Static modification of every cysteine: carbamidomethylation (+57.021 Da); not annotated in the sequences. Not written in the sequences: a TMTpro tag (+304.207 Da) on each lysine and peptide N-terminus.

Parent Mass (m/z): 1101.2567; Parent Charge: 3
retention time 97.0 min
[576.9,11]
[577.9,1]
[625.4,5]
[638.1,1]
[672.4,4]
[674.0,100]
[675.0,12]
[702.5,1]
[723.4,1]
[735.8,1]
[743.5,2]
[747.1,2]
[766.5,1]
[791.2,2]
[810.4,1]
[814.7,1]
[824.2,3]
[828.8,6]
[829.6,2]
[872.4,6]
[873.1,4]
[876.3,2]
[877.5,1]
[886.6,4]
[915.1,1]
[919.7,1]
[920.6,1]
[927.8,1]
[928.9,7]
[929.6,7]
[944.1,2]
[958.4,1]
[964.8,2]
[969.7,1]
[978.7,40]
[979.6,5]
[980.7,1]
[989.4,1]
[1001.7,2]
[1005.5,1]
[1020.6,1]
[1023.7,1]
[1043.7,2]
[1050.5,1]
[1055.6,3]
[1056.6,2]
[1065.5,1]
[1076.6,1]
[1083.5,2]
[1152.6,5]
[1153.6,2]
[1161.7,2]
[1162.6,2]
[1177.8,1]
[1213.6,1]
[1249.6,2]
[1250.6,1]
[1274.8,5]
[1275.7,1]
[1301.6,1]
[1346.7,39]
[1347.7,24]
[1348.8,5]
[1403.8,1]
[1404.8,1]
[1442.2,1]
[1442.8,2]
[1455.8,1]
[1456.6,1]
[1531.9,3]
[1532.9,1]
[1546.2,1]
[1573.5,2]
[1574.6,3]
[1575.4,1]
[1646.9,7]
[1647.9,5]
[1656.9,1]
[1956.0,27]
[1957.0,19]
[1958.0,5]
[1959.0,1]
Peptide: TLDGELDLLEQDPLVPPPPSQAPLSAER [90%]
Theoretical neutral mass: 3300.7414 Da
Precursor error: +2.1 ppm
Matched intensity: 71%
Bond coverage: 9 of 27
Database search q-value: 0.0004
Precursor neutral mass: 3300.748 Da
Fragment annotation: 672.4 (y6), 1055.6 (y10), 1152.6 (y11), 576.9 (y11++), 625.4 (y12++), 1346.7 (y13), 674.0 (y13++), 1274.8 (b9), 1531.9 (b11), 1646.9 (b12), 824.2 (b12++), 872.4 (b13++), 1956.0 (b15), 978.7 (b15++), 1056.6 (y10 isotope), 1153.6 (y11 isotope), 1275.7 (b9 isotope), 1347.7 (y13 isotope), 1532.9 (b11 isotope), 1647.9 (b12 isotope), 1957.0 (b15 isotope)

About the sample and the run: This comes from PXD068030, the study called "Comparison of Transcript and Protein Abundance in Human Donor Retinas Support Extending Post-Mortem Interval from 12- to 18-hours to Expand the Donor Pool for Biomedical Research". Material from Homo sapiens was analysed. Experimental condition: material: retina (macular punch inferior to fovea); mixed in multiplex: post-mortem interval 12 h and 18 h, 7 donors; fraction: high pH fraction 20% acetonitrile. Digested with trypsin. The mass spectrometer used was Orbitrap Eclipse, with CID as the fragmentation method. The fragment scans are low resolution (about ±0.5 m/z).